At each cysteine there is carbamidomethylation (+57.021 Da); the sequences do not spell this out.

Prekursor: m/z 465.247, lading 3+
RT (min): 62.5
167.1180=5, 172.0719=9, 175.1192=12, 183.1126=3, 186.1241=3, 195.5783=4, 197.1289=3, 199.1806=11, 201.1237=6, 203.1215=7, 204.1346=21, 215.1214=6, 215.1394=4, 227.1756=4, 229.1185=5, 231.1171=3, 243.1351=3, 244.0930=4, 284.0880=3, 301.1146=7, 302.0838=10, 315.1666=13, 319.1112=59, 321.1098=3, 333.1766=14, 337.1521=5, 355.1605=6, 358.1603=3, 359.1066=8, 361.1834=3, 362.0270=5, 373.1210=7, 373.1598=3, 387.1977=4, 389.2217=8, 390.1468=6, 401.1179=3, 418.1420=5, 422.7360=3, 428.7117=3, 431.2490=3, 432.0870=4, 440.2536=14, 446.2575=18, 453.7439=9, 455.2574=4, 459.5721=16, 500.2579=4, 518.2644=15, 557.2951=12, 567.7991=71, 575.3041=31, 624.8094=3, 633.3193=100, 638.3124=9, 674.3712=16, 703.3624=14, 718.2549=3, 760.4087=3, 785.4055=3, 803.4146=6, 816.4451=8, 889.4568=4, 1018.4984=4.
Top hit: KMVEEFIRGER [0.99]
Theoretical neutral mass: 1392.7184 Da
Matched intensity: 38%
Cleavages seen: 7 of 10
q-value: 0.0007
From protein: Inositol-3-phosphate synthase (ENJ61_05275, A0A7C5L9K3)
Species: Aquifex aeolicus
Order not shown by the fragments: F6-R8, G9-E10
Annotated peaks: 175.1192 [y1], 361.1834 [y3], 389.2217 [y6++], 453.7439 [y7++], 518.2644 [y8++], 567.7991 [y9++], 633.3193 [y10++], 500.2579 [y4-NH3], 760.4087 [y6-NH3], 889.4568 [y7-NH3], 1018.4984 [y8-NH3], 624.8094 [y10-NH3++], 459.5721 [precursor-NH3+++], 358.1603 [int VEE]

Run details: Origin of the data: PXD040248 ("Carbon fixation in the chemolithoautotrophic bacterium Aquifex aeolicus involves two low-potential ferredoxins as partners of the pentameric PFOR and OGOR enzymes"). Sample source (organism): Aquifex aeolicus. The proteins underwent trypsin digestion. MS2 spectra: HCD, acquired on Q Exactive.